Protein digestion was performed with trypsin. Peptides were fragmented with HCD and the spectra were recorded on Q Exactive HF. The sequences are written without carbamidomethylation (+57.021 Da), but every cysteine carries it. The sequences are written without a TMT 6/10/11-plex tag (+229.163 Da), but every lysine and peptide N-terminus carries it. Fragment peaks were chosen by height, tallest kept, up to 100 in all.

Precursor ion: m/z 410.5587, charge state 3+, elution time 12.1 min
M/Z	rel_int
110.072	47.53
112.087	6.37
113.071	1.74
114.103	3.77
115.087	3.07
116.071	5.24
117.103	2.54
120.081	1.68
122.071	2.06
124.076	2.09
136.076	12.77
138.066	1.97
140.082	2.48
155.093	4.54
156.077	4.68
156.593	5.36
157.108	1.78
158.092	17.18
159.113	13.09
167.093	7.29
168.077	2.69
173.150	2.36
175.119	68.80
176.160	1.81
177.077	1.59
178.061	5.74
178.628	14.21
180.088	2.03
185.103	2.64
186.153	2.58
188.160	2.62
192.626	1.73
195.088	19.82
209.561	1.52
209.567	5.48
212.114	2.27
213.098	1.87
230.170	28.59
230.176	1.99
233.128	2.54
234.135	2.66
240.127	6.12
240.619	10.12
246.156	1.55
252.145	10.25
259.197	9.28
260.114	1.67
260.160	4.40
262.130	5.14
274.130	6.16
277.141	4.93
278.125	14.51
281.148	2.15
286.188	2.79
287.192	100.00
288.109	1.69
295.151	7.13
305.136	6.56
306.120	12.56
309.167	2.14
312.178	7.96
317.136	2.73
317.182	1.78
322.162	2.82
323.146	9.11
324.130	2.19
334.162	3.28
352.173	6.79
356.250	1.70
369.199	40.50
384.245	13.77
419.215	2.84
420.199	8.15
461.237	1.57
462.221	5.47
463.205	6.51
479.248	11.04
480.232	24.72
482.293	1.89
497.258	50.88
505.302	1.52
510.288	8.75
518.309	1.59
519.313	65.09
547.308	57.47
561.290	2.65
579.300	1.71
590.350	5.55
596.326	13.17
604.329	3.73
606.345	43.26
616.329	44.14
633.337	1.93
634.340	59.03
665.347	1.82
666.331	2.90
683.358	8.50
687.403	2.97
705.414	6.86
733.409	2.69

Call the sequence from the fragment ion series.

The precursor has m/z 410.5587 and charge 3+, which gives a neutral mass of 1228.654 Da.

The y ladder begins at 19.018 (water plus a proton) and is read from the C-terminus:
y1 175.119: +156.101 = R
y2 312.178: +137.059 = H
y3 369.199: +57.021 = G
y4 497.258: +128.059 = Q
y5 596.326: +99.068 = V
y6 683.358: +87.032 = S
Going from the last y ion to the whole peptide (MH+): 546.30 = a gap, not read here

Beginning at a proton (1.007), read the b ions from the N-terminus:
b1 287.192: +286.185 = G with the terminal +229.16
b2 384.245: +97.053 = P
b3 547.308: +163.063 = Y
b4 634.340: +87.032 = S
b5 733.409: +99.069 = V

It matches GPYSVQGHR, which is 1228.652 Da by calculation.

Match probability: 99%
Labelled peaks: 175.119 y1 | 312.178 y2 | 156.593 y2^2 | 369.199 y3 | 185.103 y3^2 | 497.258 y4 | 596.326 y5 | 683.358 y6 | 287.192 b1 | 384.245 b2 | 547.308 b3 | 634.340 b4 | 733.409 b5 | 157.108 y1-H2O | 158.092 y1-NH3 | 295.151 y2-NH3 | 352.173 y3-NH3 | 479.248 y4-H2O | 480.232 y4-NH3 | 240.619 y4-NH3^2 | 579.300 y5-NH3 | 665.347 y6-H2O | 666.331 y6-NH3 | 616.329 b4-H2O | 259.197 a1 | 356.250 a2 | 519.313 a3 | 606.345 a4 | 705.414 a5 | 167.093 internal GH-CO | 195.088 internal GH | 323.146 internal QGH | 110.072 imm H | 112.087 imm R-NH3 | 136.076 imm Y | 230.170 tag ion